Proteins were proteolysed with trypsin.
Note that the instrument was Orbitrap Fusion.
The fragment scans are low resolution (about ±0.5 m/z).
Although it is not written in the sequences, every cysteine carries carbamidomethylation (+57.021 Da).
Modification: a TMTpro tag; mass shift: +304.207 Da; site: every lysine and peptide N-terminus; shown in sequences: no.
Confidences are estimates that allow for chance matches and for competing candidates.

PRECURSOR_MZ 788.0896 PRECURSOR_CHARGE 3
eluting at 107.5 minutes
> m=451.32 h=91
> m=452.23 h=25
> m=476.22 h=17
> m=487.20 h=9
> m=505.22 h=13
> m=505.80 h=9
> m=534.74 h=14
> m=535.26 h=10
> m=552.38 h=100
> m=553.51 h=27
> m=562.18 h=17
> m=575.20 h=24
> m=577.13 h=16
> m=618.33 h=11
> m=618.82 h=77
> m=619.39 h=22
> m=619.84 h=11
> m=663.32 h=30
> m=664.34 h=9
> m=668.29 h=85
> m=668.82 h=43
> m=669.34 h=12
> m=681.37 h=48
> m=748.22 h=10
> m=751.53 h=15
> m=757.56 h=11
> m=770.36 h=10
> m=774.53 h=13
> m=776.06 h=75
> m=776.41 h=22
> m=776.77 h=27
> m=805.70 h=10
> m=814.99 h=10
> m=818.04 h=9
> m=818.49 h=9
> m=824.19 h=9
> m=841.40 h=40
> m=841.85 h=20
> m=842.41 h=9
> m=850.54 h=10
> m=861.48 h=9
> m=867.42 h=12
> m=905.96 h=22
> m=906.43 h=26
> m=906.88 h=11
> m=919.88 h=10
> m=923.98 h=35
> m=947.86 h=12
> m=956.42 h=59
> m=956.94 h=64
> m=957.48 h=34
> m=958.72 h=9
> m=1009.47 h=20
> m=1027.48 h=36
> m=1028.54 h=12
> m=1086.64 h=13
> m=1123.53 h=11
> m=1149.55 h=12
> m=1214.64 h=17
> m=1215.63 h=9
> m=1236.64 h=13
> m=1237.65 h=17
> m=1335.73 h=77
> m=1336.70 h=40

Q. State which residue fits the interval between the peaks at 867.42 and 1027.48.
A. Observed difference: 160.06. Matching residue: cysteine (C) with carbamidomethylation. Residue mass: 160.03.

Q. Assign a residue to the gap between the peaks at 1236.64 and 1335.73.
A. The gap equals 99.09 and corresponds to valine (V), which has a residue mass of 99.07.

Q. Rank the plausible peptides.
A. SLINEFDLVCDAETK, 99%

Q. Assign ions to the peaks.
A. 451.32 y1; 452.23 y1 13C; 552.38 y2; 553.51 y2 13C; 618.33 b3; 618.82 b8(2+); 668.29 b9(2+); 681.37 y3; 751.53 y10(2+); 841.40 b12(2+); 861.48 b5; 867.42 y5; 906.43 b13(2+); 956.94 b14(2+); 1009.47 y6-H2O; 1027.48 y6; 1028.54 y6 13C; 1123.53 b7; 1236.64 b8; 1335.73 b9; 1336.70 b9 13C

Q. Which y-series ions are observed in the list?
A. y1, y2, y3, y5, y6 and y10.